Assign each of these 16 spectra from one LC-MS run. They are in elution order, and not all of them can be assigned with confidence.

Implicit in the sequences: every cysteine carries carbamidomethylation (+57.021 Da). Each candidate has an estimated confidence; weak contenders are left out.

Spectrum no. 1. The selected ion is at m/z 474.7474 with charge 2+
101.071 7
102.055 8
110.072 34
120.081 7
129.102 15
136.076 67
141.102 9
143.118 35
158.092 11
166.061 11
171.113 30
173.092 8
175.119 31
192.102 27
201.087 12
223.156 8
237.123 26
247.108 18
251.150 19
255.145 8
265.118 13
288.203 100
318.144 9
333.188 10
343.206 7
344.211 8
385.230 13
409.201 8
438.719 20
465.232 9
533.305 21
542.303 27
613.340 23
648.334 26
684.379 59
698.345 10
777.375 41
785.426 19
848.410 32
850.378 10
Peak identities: 175.119 -> y1, 542.303 -> y5, 613.340 -> y6, 684.379 -> y7, 785.426 -> y8, 265.118 -> b2, 158.092 -> y1-NH3, 255.145 -> y2-NH3, 247.108 -> b2-H2O, 318.144 -> b3-H2O, 237.123 -> a2, 136.076 -> immonium Y
Candidate sequences:
1. YTAAGVNPR (prob. 99%)
Theoretical neutral mass: 947.4825 Da | Residues whose order the peaks leave open: G5-P8

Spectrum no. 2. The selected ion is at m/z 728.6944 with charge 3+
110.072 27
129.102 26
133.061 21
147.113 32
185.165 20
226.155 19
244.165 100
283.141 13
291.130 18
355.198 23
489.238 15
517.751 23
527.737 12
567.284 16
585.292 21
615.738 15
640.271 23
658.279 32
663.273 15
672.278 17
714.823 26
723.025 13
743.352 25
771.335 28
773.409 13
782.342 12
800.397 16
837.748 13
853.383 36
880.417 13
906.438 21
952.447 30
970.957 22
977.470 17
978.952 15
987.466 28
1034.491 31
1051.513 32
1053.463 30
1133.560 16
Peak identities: 147.113 -> y1, 244.165 -> y2, 585.292 -> y5, 743.352 -> y7, 880.417 -> y8, 977.470 -> y9, 489.238 -> y9^2+, 1034.491 -> y10, 517.751 -> y10^2+, 1133.560 -> y11, 567.284 -> y11^2+, 640.271 -> b6, 782.342 -> b8, 853.383 -> b9, 952.447 -> b10, 1051.513 -> b11, 800.397 -> b17^2+, 906.438 -> b19^2+, 970.957 -> b20^2+, 129.102 -> y1-H2O, 226.155 -> y2-H2O, 355.198 -> y3-H2O, 723.025 -> p-NH3^3+, 110.072 -> immonium H
Candidate sequences:
1. STQDHAAAAVVVGPHGTPDEPK (prob. 99%)
Theoretical neutral mass: 2183.0607 Da | Residues whose order the peaks leave open: S1-A6, G16-T17, P18-D19

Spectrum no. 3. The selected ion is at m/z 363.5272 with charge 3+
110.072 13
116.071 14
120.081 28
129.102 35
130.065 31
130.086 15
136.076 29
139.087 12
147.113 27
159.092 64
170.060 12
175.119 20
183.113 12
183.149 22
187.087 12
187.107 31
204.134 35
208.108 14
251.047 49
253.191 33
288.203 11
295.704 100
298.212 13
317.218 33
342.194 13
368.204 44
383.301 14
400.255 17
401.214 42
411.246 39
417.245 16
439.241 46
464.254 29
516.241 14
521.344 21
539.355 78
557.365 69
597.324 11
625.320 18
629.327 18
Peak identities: 147.113 -> y1, 204.134 -> y2, 317.218 -> y3, 464.254 -> y4, 368.204 -> b4, 439.241 -> b5, 625.320 -> b6, 129.102 -> y1-H2O, 130.086 -> y1-NH3, 187.107 -> y2-NH3, 400.255 -> y4-CH4SO, 411.246 -> a5, 597.324 -> a6, 342.194 -> p-CH4SO^3+, 159.092 -> immonium W
Candidate sequences:
1. RPGGAWM(+15.99)LGK (prob. 99%)
Theoretical neutral mass: 1087.5597 Da | Residues whose order the peaks leave open: R1-G4

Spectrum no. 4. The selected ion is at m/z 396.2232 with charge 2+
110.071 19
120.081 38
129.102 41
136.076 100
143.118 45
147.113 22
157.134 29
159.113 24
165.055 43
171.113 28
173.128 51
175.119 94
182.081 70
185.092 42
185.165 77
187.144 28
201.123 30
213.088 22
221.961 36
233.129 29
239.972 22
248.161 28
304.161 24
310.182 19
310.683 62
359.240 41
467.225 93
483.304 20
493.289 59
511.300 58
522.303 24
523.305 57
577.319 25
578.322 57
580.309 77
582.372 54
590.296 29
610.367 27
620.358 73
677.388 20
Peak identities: 182.081 -> y1, 578.322 -> y5, 511.300 -> b5, 610.367 -> b6, 493.289 -> b5-H2O, 483.304 -> a5, 582.372 -> a6, 136.076 -> immonium Y
Candidate sequences:
1. RGPVTVY (prob. 95%)
Theoretical neutral mass: 790.4337 Da | Residues whose order the peaks leave open: R1-G2, P3-T5

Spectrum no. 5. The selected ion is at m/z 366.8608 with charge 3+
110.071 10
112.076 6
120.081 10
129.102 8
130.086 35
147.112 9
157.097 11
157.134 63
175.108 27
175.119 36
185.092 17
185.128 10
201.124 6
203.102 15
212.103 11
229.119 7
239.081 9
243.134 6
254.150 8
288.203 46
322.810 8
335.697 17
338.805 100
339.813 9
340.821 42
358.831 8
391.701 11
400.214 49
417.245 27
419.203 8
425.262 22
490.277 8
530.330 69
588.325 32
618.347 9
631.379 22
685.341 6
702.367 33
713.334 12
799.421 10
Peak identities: 175.119 -> y1, 288.203 -> y2, 425.262 -> y3, 588.325 -> y4, 702.367 -> y5, 799.421 -> y6, 400.214 -> y6^2+, 185.128 -> b2, 685.341 -> y5-NH3, 391.701 -> y6-NH3^2+, 157.134 -> a2, 110.071 -> immonium H
Candidate sequences:
1. ALDPNYHLR (prob. 99%)
Theoretical neutral mass: 1097.5618 Da | Residues whose order the peaks leave open: A1-L2

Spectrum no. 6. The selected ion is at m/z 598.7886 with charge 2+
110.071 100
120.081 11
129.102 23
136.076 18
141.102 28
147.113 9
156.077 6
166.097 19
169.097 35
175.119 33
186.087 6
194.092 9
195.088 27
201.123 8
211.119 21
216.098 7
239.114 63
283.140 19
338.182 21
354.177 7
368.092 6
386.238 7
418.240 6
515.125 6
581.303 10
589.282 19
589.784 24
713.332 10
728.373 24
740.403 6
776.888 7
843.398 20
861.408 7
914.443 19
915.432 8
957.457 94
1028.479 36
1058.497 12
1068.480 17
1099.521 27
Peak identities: 175.119 -> y1, 418.240 -> y4, 581.303 -> y5, 728.373 -> y6, 843.398 -> y7, 914.443 -> y8, 1028.479 -> y9, 1099.521 -> y10, 169.097 -> b2, 283.140 -> b3, 354.177 -> b4, 141.102 -> a2, 589.784 -> p-H2O^2+, 120.081 -> immonium F, 136.076 -> immonium Y
Candidate sequences:
1. PANADFYAATR (prob. 99%)
Theoretical neutral mass: 1195.5622 Da | Residues whose order the peaks leave open: A8-T10

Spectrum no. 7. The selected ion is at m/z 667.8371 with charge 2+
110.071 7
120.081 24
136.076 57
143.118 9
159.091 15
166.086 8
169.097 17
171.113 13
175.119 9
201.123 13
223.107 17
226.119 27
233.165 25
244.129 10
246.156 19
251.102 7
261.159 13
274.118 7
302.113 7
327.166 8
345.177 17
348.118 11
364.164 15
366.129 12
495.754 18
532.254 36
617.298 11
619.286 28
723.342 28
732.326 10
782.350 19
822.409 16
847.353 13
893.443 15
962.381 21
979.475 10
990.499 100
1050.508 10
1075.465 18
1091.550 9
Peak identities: 175.119 -> y1, 246.156 -> y2, 723.342 -> y6, 822.409 -> y7, 893.443 -> y8, 990.499 -> y9, 495.754 -> y9^2+, 1091.550 -> y10, 244.129 -> b3, 345.177 -> b4, 619.286 -> y5-NH3, 226.119 -> b3-H2O, 327.166 -> b4-H2O, 143.118 -> int AV-CO, 169.097 -> int PA, 171.113 -> int AV, 201.123 -> int VT, 120.081 -> immonium F
Candidate sequences:
1. GSVTPAVSQFN(+0.98)AR (prob. 95%)
Theoretical neutral mass: 1333.6626 Da | Residues whose order the peaks leave open: G1-V3, S8-N11

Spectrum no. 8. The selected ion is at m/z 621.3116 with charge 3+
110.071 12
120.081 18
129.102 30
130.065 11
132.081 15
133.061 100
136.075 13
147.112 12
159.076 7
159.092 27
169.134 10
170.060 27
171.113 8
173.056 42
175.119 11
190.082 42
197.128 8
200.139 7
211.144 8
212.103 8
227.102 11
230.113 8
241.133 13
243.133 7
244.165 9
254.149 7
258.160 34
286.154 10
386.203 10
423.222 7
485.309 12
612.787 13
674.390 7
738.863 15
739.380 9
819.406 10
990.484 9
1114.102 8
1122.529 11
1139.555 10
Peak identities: 133.061 -> y1, 190.082 -> y2, 386.203 -> y4, 819.406 -> b7, 1122.529 -> b10, 738.863 -> b13^2+, 173.056 -> y2-NH3, 169.134 -> int PV-CO, 197.128 -> int PV, 200.139 -> int AK, 227.102 -> int PE, 254.149 -> int PVG, 423.222 -> int PEPV, 120.081 -> immonium F, 136.075 -> immonium Y
Candidate sequences:
1. KPPYFEGMTAKPEPVGN (prob. 90%)
Theoretical neutral mass: 1860.9080 Da | Residues whose order the peaks leave open: K1-G7, M8-A10, K11-E13, P14-V15

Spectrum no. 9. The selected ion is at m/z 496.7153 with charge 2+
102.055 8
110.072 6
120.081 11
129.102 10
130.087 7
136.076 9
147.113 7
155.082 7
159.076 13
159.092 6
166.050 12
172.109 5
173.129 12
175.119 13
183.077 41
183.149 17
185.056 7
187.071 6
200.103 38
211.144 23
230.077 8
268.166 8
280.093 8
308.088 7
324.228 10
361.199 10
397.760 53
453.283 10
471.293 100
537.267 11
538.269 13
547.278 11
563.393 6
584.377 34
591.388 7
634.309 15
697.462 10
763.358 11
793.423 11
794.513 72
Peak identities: 175.119 -> y1, 361.199 -> y2, 547.278 -> y3, 634.309 -> y4, 763.358 -> y5, 230.077 -> b2, 102.055 -> immonium E, 159.092 -> immonium W
Candidate sequences:
1. DNESWWR (prob. 85%)
Theoretical neutral mass: 991.4148 Da | Residues whose order the peaks leave open: D1-N2

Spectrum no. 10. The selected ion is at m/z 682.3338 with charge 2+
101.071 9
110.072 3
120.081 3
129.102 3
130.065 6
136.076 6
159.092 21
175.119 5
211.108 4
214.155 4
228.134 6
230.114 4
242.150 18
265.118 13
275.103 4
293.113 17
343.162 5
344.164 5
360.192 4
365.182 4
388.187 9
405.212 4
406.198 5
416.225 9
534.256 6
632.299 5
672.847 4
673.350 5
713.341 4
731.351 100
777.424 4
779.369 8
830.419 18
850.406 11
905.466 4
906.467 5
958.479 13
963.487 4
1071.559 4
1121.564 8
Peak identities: 175.119 -> y1, 731.351 -> y7, 830.419 -> y8, 958.479 -> y9, 1071.559 -> y10, 293.113 -> b2, 406.198 -> b3, 534.256 -> b4, 275.103 -> b2-H2O, 388.187 -> b3-H2O, 265.118 -> a2, 214.155 -> int LQ-CO, 228.134 -> int QV, 242.150 -> int LQ, 405.212 -> int YLQ, 101.071 -> immonium Q, 136.076 -> immonium Y
Candidate sequences:
1. EYLQVPSPSMGR (prob. 85%)
Theoretical neutral mass: 1362.6602 Da | Residues whose order the peaks leave open: E1-Y2, P6-G11

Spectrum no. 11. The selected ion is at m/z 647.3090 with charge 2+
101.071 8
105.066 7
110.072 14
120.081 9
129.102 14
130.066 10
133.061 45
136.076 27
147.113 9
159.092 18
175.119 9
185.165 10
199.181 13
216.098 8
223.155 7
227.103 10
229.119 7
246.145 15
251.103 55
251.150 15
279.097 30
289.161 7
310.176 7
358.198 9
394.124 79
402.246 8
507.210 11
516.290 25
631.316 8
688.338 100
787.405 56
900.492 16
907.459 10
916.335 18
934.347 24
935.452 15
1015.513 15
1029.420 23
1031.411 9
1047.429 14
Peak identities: 175.119 -> y1, 289.161 -> y3, 402.246 -> y4, 516.290 -> y5, 631.316 -> y6, 688.338 -> y7, 787.405 -> y8, 900.492 -> y9, 1015.513 -> y10, 279.097 -> b2, 394.124 -> b3, 507.210 -> b4, 251.103 -> a2, 229.119 -> int DL, 136.076 -> immonium Y
Candidate sequences:
1. DYDLVGN(+0.98)NLGGR (prob. 95%)
Theoretical neutral mass: 1292.5997 Da | Residues whose order the peaks leave open: D1-Y2

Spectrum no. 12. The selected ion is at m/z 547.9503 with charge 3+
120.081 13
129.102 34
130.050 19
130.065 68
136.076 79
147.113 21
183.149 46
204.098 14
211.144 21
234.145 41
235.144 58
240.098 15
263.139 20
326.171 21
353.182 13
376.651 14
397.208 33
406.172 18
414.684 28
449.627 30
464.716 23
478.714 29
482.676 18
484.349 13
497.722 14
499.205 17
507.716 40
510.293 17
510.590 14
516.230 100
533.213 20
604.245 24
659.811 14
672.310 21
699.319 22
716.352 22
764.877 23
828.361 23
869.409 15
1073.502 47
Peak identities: 147.113 -> y1, 234.145 -> y2, 397.208 -> y3, 510.293 -> y4, 659.811 -> y12^2+, 716.352 -> y13^2+, 764.877 -> y14^2+, 211.144 -> b2, 129.102 -> y1-H2O, 183.149 -> a2, 326.171 -> int PLD, 136.076 -> immonium Y
Candidate sequences:
1. IPLDVAEGDTVIYSK with a sodium ion in place of a proton (+21.982 Da); the site is not settled (prob. 90%)

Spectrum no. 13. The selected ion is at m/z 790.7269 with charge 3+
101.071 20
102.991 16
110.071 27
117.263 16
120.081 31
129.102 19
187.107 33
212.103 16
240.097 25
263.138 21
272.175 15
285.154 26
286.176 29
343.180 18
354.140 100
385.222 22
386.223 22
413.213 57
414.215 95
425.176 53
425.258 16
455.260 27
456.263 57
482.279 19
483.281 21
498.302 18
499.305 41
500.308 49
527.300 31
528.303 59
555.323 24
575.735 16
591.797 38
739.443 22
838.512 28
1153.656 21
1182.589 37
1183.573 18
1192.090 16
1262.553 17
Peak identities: 555.323 -> y5, 739.443 -> y7, 838.512 -> y8, 1153.656 -> y11, 129.102 -> y1-H2O, 240.097 -> b2-NH3, 354.140 -> b3-NH3, 425.176 -> b4-NH3, 101.071 -> a1, 110.071 -> immonium H, 120.081 -> immonium F
Candidate sequences:
1. QQNAQ(-17.03)GGFSSTQDTVVALHALSK (prob. 15%)
2. QQNAQGGFSSTQ(-17.03)DTVVALHALSK (prob. 15%)
3. QQN(-17.03)AQGGFSSTQDTVVALHALSK (prob. 5%)
Same sequence; the site is what is uncertain.

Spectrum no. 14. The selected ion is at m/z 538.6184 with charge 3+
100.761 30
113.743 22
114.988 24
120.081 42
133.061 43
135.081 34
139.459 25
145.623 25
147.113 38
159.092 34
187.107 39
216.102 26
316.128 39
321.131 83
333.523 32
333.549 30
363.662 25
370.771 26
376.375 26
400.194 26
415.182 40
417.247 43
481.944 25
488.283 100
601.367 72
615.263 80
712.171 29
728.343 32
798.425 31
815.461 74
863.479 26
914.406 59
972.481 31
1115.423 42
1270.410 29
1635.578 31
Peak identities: 147.113 -> y1, 417.247 -> y4, 488.283 -> y5, 601.367 -> y6, 815.461 -> y8, 415.182 -> b4, 615.263 -> b6, 728.343 -> b7, 914.406 -> b9
Candidate sequences:
1. PTSEAELADVIAQAAK (prob. 99%)
Theoretical neutral mass: 1612.8308 Da | Residues whose order the peaks leave open: P1-E4, A5-E6, Q13-A15

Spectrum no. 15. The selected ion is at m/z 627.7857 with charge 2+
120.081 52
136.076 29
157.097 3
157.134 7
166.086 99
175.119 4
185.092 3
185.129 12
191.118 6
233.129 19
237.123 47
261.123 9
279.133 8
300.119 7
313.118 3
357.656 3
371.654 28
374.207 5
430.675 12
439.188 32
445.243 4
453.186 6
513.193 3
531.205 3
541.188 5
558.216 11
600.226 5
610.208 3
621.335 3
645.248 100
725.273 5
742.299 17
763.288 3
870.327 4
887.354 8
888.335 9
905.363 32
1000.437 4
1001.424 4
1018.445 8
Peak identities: 166.086 -> y1, 237.123 -> y2, 185.092 -> b2, 300.119 -> b3, 531.205 -> b6, 645.248 -> b7, 742.299 -> b8, 905.363 -> b9, 1018.445 -> b10, 513.193 -> b6-H2O, 725.273 -> b8-NH3, 887.354 -> b9-H2O, 888.335 -> b9-NH3, 1000.437 -> b10-H2O, 1001.424 -> b10-NH3, 157.097 -> a2, 157.134 -> int LA-CO, 185.129 -> int LA, 233.129 -> int PY-CO, 261.123 -> int PY, 374.207 -> int PYL, 445.243 -> int PYLA, 558.216 -> int PDSSGN, 120.081 -> immonium F, 136.076 -> immonium Y
Candidate sequences:
1. SPDSSGNPYLAF (prob. 95%)
Theoretical neutral mass: 1253.5564 Da | Residues whose order the peaks leave open: S1-P2, S4-G6

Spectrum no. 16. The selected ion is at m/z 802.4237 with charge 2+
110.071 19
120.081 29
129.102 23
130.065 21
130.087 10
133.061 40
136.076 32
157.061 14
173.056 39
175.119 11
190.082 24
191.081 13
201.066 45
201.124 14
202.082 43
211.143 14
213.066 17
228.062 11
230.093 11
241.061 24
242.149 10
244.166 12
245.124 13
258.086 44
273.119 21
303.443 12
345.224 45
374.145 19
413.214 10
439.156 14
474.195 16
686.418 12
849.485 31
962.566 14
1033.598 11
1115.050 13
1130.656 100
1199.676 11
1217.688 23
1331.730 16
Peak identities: 175.119 -> y1, 345.224 -> y3, 686.418 -> y6, 849.485 -> y7, 962.566 -> y8, 1033.598 -> y9, 1130.656 -> y10, 1217.688 -> y11, 1331.730 -> y12, 202.082 -> b3, 273.119 -> b4, 474.195 -> b6, 1199.676 -> y11-H2O, 245.124 -> a4, 173.056 -> int DG, 136.076 -> immonium Y
Candidate sequences:
1. SGGANSPALYLLDGLR (prob. 99%)
Theoretical neutral mass: 1602.8366 Da | Residues whose order the peaks leave open: S1-G3, L11-D13, G14-L15

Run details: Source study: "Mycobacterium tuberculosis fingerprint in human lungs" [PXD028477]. Species in the dataset: Homo sapiens and Mycobacterium tuberculosis H37Rv. Experimental condition: material: exhaled breath condensate; extract: total protein, trypsin digest. The enzyme used for digestion was trypsin. These spectra were measured on Q Exactive HF-X.